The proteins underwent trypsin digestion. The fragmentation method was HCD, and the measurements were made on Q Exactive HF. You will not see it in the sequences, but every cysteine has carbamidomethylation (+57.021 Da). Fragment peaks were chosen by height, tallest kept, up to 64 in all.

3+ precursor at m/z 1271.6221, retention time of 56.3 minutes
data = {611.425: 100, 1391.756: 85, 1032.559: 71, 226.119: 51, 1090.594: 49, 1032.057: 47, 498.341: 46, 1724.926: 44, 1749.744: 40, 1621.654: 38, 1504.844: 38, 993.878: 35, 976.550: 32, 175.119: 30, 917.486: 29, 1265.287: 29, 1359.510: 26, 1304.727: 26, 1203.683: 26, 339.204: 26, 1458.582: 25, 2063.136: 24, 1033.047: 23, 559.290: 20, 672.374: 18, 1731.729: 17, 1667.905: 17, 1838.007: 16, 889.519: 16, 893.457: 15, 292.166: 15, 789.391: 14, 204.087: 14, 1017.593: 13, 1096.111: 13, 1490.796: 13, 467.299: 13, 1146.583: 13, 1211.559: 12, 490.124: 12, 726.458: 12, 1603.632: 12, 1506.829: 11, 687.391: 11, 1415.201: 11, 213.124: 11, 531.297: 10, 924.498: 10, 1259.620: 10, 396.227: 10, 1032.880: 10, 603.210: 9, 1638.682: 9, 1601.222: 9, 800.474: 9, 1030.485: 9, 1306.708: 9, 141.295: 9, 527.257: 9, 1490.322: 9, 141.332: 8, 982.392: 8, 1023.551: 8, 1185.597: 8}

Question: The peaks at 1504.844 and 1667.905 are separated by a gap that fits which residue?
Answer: A difference of 163.061 is observed; it matches tyrosine (Y), residue mass 163.063.

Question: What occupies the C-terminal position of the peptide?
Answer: R (arginine).

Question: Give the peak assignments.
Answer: {"y5": 611.425, "y12": 1391.756, "y18^2 M+1": 1032.559, "PQ internal": 226.119, "y9": 1090.594, "y18^2": 1032.057, "y4": 498.341, "y15": 1724.926, "y13": 1504.844, "y8": 976.550, "y1": 175.119, "y11": 1304.727, "y10": 1203.683, "PQL internal": 339.204, "y18": 2063.136, "PQLGY internal": 559.290, "PQLGYI internal": 672.374, "y14": 1667.905, "y16": 1838.007, "y7": 889.519, "YK internal": 292.166, "y19^2": 1096.111, "KPQL internal": 467.299, "b21^2": 1211.559, "y6": 726.458, "PQLG internal": 396.227, "PSRAD internal": 527.257, "y26^2": 1490.322, "y18-NH3^2": 1023.551}

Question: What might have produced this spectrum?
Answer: CTDNLDDPSRADVYKPQLGYISTLNSYDLPILR - high

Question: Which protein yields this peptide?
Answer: 12S seed storage protein CRA1 (CRA1, P15455), residues 293 to 325; the same sequence is also encoded elsewhere (other genes: 5).

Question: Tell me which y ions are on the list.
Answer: y1, y4, y5, y6, y7, y8, y9, y10, y11, y12, y13, y14, y15, y16, y18, y19 and y26.